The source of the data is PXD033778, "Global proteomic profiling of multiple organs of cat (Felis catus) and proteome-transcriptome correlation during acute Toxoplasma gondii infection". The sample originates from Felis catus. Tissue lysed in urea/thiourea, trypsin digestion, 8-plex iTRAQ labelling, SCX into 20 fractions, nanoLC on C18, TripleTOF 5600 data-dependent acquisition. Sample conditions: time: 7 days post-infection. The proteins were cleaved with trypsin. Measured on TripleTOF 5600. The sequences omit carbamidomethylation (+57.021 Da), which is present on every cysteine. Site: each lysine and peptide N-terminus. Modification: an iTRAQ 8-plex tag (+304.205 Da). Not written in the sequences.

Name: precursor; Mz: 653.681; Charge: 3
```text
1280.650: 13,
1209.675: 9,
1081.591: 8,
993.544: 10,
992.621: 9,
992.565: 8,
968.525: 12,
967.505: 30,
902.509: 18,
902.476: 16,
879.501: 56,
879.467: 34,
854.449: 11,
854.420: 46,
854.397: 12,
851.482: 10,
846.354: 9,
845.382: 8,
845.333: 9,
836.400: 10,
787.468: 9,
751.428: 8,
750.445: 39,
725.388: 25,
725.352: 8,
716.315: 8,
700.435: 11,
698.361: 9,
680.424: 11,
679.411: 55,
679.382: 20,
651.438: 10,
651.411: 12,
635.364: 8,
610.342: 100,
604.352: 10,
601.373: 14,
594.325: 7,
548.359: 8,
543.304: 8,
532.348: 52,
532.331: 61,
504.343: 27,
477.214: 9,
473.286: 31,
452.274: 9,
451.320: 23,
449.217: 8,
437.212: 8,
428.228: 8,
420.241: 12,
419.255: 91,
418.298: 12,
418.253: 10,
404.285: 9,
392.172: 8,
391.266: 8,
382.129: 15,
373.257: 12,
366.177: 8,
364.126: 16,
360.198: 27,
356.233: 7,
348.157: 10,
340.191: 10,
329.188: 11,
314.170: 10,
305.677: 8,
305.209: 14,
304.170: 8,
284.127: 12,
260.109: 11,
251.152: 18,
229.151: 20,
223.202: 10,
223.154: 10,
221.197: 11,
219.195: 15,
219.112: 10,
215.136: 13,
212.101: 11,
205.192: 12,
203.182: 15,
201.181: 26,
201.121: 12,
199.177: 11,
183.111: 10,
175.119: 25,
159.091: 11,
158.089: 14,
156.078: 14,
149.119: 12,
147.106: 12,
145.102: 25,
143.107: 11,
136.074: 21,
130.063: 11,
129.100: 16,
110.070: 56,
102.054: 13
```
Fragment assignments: y1 = 175.119, y3 = 360.198, y4 = 473.286, y5 = 610.342, y5++ = 305.677, y7 = 854.420, y8 = 967.505, y11 = 1280.650, b1 = 419.255, b2 = 532.331, b3 = 679.411, b4 = 750.445, b5 = 879.501, b6 = 992.565, y1-NH3 = 158.089, y7-H2O = 836.400, a1 = 391.266, a2 = 504.343, a3 = 651.411, FA internal = 219.112, HL-CO internal = 223.154, HL internal = 251.152, AEI internal = 314.170, FAE internal = 348.157, DHL internal = 366.177, DHLA internal = 437.212, immonium E = 102.054, immonium H = 110.070
Match: NLFAEIIEDHLANR [fairly high, 90%]
Modified residues: only the fixed ones; Molecular formula: C80[13C]7H139N24[15N]O26; Calculated monoisotopic mass: 1958.0528 Da; Matched intensity: 47%; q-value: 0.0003; From protein: Histone PARylation factor 1 (HPF1, A0ABI7WX54); Residues: 323-336; Taxon: Felis catus; Residues the ladder does not order: E8-D9, A12-N13